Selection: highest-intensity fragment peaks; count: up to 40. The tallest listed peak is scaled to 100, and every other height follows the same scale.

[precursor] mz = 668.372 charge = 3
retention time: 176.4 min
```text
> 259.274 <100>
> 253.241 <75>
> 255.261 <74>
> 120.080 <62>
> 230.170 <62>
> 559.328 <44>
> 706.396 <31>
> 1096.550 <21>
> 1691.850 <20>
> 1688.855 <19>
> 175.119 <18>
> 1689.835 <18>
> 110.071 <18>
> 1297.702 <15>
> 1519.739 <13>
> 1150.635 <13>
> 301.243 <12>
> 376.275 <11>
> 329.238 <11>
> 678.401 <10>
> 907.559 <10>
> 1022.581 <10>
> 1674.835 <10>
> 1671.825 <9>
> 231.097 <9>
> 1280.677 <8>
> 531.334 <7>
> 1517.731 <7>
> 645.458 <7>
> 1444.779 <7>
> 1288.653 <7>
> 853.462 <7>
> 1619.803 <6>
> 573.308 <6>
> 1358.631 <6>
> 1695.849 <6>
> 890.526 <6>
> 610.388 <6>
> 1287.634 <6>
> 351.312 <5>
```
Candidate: (tmt)-VTEFFQDFDK(tmt)LR (0.99)
Molecular formula: C88[13C]8H145N19[15N]2O25
Taxon: Mytilus galloprovincialis
Observed mass: 2002.094 Da
Residues the ladder does not order: T2-E3, F8-D9, K10-L11
Labelled peaks: y1 175.119, y3 645.458, y5 907.559, y6 1022.581, y7 1150.635, y8 1297.702, y9 1444.779, b1 329.238, b3 559.328, b4 706.396, b5 853.462, b7 1096.550, b9 1358.631, y5-NH3 890.526, y8-NH3 1280.677, a1 301.243, a3 531.334, a4 678.401, F immonium 120.080, tag ion 230.170

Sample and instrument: Origin (species): Mytilus galloprovincialis. The sample: run type: fraction series; material: gills; mixed conditions: control, solvent control (acetone) and TDCPP 10 µg/L at 7 and 28 days; extract: high pH reversed-phase peptide fraction; fraction: fraction 7. For digestion, trypsin was used. Mass spectrometer used: LTQ Orbitrap Elite.